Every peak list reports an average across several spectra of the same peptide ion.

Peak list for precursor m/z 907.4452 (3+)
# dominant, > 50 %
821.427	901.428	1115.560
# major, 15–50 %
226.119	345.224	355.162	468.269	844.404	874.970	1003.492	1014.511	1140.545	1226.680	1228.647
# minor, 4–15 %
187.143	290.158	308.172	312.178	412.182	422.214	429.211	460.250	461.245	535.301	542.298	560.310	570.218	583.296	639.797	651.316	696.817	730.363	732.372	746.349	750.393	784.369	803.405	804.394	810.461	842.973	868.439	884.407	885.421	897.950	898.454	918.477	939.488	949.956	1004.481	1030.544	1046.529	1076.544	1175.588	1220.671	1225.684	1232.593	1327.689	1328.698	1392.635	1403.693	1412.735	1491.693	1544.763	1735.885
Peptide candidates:
1) GIHNLSQAPQ(deam)EGC(cam)VLTIGNFDGVHR: 70%
2) GIHNLSQAPQEGC(cam)VLTIGN(deam)FDGVHR: 25%
Too few site-determining ions to place the modification firmly.
Protein: Bifunctional riboflavin kinase/FMN adenylyltransferase (ribF, P0AG40) | Species: Escherichia coli
Ion assignments (first sequence): 901.428: y8; 1115.560: y10; 821.427: b8; 1228.647: y11; 1014.511: y9; 468.269: y4; 844.404: y7; 535.301: b5; 804.394: b8-17; 750.393: b7; 1544.763: y14; 583.296: y5; 422.214: b4; 308.172: b3; 312.178: y2; 730.363: y6; 732.372: b7-18; 884.407: y8-17; 885.421: y8-17 isotope; 918.477: b9; 290.158: b3-18

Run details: Derived from Escherichia coli. Peptide fragmentation: HCD.